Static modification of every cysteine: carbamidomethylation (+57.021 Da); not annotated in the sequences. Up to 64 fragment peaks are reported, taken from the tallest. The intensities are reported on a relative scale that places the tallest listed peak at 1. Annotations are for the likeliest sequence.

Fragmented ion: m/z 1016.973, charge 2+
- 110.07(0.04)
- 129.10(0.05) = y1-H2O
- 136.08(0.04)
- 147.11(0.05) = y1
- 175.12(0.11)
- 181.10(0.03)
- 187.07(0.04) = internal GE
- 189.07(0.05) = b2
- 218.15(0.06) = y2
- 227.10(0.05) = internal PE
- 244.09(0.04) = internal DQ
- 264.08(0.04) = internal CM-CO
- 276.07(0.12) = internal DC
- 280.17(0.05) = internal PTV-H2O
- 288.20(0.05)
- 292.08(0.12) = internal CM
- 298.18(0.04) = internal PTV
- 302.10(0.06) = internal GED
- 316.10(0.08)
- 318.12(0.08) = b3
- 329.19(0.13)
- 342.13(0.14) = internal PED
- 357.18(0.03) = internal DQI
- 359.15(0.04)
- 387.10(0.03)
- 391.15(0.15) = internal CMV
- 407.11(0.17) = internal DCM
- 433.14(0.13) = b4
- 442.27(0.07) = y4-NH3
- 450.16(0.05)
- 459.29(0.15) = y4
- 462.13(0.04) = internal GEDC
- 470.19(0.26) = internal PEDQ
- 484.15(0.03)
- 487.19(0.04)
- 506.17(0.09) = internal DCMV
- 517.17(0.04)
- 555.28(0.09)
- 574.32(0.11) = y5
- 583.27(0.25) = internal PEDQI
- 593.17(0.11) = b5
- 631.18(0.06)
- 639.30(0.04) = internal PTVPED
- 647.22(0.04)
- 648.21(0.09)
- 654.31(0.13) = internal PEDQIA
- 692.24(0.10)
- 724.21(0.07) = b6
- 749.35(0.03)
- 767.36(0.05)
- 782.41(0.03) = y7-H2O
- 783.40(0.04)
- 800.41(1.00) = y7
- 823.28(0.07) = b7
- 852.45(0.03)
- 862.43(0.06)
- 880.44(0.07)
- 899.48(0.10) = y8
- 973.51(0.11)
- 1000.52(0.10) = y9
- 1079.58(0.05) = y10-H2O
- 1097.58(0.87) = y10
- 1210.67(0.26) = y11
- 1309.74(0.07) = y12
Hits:
#1 MGEDCMVLPTVPEDQIAK (confidence 99%)
PTMs: only the fixed ones
Monoisotopic mass: 2031.9315 Da
Cleavages seen: 14 of 17
Protein: 1-Cys peroxiredoxin (LOC118267240, A0A2H1WM86)
Protein positions: 180-197
Protein's organism: Spodoptera frugiperda
Observed mass: 2031.931 Da
Residues whose order the peaks leave open: M1-G2, P12-E13, Q15-I16

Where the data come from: Organisms in this study: Spodoptera frugiperda and Trichoplusia ni. The sample: strain: Sf21; material: cells; extract: tryptic peptides, high pH reversed-phase prefractionated; method: MaxQuant Andromeda peak list, HCD FTMS. Proteins were digested with trypsin. Fragments with a clear isotope pattern were recalculated as singly charged ions.